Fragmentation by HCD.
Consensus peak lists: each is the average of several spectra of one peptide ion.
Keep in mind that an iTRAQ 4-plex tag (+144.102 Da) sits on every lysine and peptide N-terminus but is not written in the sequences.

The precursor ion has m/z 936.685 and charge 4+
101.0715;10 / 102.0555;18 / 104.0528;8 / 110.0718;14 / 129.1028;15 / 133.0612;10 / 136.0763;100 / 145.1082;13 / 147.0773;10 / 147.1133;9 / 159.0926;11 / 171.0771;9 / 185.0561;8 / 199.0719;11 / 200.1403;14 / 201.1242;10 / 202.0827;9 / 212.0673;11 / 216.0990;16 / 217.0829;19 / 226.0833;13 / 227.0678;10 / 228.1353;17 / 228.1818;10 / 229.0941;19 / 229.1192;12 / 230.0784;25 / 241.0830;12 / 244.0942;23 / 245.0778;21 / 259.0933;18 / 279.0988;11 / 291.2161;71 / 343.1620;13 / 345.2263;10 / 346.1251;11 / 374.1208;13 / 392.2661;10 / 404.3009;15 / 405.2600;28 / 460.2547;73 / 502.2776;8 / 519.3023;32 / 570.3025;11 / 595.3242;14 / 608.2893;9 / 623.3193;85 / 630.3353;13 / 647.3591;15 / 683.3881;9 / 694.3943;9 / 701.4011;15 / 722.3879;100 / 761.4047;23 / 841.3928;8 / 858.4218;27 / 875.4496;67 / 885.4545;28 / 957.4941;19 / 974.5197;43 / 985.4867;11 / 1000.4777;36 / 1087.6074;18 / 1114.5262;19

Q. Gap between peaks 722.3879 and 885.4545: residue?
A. The two peaks differ by 163.0666; this matches tyrosine (Y), residue mass 163.0633.

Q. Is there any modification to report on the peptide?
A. No, there is none to report.

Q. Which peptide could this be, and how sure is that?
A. SIDYVYDNTSNDNNYFTDEELLVNNQNNK (confident)

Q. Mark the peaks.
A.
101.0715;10 [imm Q] / 102.0555;18 [imm E] / 104.0528;8 [?] / 110.0718;14 [?] / 129.1028;15 [?] / 133.0612;10 [?] / 136.0763;100 [imm Y] / 145.1082;13 [cleaved tag] / 147.0773;10 [?] / 147.1133;9 [?] / 159.0926;11 [?] / 171.0771;9 [?] / 185.0561;8 [?] / 199.0719;11 [internal-TD-H2O] / 200.1403;14 [?] / 201.1242;10 [internal-ID-CO] / 202.0827;9 [internal-SN] / 212.0673;11 [?] / 216.0990;16 [internal-NT] / 217.0829;19 [internal-TD] / 226.0833;13 [?] / 227.0678;10 [internal-DE-H2O] / 228.1353;17 [?] / 228.1818;10 [?] / 229.0941;19 [internal-NN] / 229.1192;12 [internal-ID] / 230.0784;25 [internal-DN] / 241.0830;12 [internal-EE-H2O] / 244.0942;23 [?] / 245.0778;21 [internal-DE] / 259.0933;18 [internal-EE] / 279.0988;11 [internal-DY] / 291.2161;71 [y(1)] / 343.1620;13 [?] / 345.2263;10 [b(2)] / 346.1251;11 [internal-TDE] / 374.1208;13 [internal-DEE] / 392.2661;10 [?] / 404.3009;15 [?] / 405.2600;28 [y(2)] / 460.2547;73 [b(3)] / 502.2776;8 [y(3)-NH3] / 519.3023;32 [y(3)] / 570.3025;11 [?] / 595.3242;14 [a(4)] / 608.2893;9 [?] / 623.3193;85 [b(4)] / 630.3353;13 [y(4)-NH3] / 647.3591;15 [y(4)] / 683.3881;9 [?] / 694.3943;9 [a(5)] / 701.4011;15 [?] / 722.3879;100 [b(5)] / 761.4047;23 [y(5)] / 841.3928;8 [?] / 858.4218;27 [y(6)-NH3] / 875.4496;67 [y(6)] / 885.4545;28 [b(6)] / 957.4941;19 [y(7)-NH3] / 974.5197;43 [y(7)] / 985.4867;11 [?] / 1000.4777;36 [b(7)] / 1087.6074;18 [y(8)] / 1114.5262;19 [b(8)]

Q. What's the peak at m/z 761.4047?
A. m/z 761.4047 corresponds to y(5), i.e. the last 5 residues (NQNNK), charge 1+.

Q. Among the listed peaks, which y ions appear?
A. y1, y2, y3, y4, y5, y6, y7 and y8.

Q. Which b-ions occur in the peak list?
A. b2, b3, b4, b5, b6, b7 and b8.